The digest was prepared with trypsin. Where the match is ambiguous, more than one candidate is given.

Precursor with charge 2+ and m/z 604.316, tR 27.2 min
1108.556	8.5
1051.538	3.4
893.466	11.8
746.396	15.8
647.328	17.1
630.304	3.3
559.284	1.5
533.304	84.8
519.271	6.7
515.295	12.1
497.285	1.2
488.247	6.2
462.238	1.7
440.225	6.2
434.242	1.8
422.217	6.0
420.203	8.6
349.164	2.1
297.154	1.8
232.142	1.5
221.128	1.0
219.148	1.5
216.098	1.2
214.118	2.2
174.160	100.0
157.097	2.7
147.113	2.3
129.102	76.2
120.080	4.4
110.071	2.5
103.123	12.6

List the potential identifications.
VGGTFVQVGMGR
How sure: confident
Runners-up: none found

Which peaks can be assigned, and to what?
120.080: immonium F
129.102: a2
157.097: b2
214.118: b3
216.098: internal-GGT
232.142: y2
297.154: b4-H2O
420.203: y4
434.242: a5
462.238: b5
519.271: y5
630.304: y6-NH3
647.328: y6
746.396: y7
893.466: y8
1051.538: y10
1108.556: y11

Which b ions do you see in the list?
b2, b3 and b5.

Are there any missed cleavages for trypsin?
None present.

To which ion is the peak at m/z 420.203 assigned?
The signal at m/z 420.203 is annotated y4: the last 4 residues (GMGR), charge 1+.

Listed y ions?
y2, y4, y5, y6, y7, y8, y10 and y11.